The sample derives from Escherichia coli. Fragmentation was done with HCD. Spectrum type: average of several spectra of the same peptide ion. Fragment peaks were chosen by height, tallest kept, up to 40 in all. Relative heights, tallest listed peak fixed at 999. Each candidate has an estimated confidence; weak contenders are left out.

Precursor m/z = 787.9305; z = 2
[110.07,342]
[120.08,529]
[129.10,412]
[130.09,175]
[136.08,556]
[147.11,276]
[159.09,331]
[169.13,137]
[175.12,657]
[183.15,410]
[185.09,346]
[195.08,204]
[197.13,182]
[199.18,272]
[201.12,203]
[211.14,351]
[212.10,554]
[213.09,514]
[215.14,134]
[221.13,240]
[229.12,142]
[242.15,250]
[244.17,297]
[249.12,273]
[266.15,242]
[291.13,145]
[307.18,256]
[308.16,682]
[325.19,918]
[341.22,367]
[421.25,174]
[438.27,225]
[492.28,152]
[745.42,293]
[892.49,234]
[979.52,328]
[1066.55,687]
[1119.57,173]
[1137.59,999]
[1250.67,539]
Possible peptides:
1. NPLLASSFGTGELIR - 99%
Modified residues: none; Calculated mass: 1573.8464 Da; Bonds covered: 8 of 14; Source protein: Glycerate 3-kinase (glxK, P77364); Position in protein: 105-119; Taxon: Escherichia coli; Order taken from the database: N1-P2, G9-I14
Ions assigned: [(120.08, "imm F"), (175.12, "y1"), (183.15, "internal PL-CO"), (195.08, "b2-NH3"), (211.14, "internal PL"), (212.10, "b2"), (307.18, "b3-H2O"), (308.16, "b3-NH3"), (325.19, "b3"), (421.25, "b4-NH3"), (438.27, "b4"), (492.28, "b5-NH3"), (745.42, "y7"), (892.49, "y8"), (979.52, "y9"), (1066.55, "y10"), (1119.57, "y11-H2O"), (1137.59, "y11"), (1250.67, "y12")]